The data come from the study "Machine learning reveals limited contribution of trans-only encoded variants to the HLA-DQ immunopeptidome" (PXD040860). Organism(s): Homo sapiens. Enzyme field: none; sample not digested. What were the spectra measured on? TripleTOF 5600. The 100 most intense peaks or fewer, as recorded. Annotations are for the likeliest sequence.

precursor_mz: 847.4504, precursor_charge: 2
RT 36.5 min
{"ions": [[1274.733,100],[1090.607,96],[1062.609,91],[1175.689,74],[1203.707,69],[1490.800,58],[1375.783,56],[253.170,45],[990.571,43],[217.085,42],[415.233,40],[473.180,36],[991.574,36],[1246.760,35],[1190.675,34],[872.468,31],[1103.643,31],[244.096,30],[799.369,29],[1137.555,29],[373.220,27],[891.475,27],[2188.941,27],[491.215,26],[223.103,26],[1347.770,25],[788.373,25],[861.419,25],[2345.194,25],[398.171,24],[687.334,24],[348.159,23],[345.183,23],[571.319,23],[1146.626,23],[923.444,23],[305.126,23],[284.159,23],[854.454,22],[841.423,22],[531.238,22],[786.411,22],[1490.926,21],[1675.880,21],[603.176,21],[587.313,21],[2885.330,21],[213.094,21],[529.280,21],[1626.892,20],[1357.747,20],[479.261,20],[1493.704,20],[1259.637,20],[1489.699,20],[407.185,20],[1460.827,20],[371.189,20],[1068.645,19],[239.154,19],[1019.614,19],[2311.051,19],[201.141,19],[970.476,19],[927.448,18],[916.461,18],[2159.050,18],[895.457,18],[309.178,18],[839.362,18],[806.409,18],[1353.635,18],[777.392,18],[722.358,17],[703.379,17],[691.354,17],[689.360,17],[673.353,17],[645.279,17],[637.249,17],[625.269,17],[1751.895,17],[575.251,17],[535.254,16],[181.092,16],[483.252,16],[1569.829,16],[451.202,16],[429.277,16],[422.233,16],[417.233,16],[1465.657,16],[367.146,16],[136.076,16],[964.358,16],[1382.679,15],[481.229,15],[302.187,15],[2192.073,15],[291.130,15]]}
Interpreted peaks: 491.215: y5+, 923.444: y9+, 571.319: b5+, 1090.607: b10+, 1203.707: b11+, 1274.733: b12+, 1375.783: b13+, 1490.800: b14+, 253.170: b2-NH3+, 1357.747: b13-H2O+, 1062.609: a10+, 1175.689: a11+, 1347.770: a13+, 415.233: internal PGFL
Best hit: LRPGFLSTFALATDQG
Estimated confidence: 99%
Mods: none
Theoretical neutral mass: 1692.8835 Da
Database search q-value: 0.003
From protein: Ragulator complex protein LAMTOR3 (LAMTOR3, Q9UHA4)
Species: Homo sapiens
Order not fixed by the main ion series: L1-F5, L6-S7, T8-A10, Q15-G16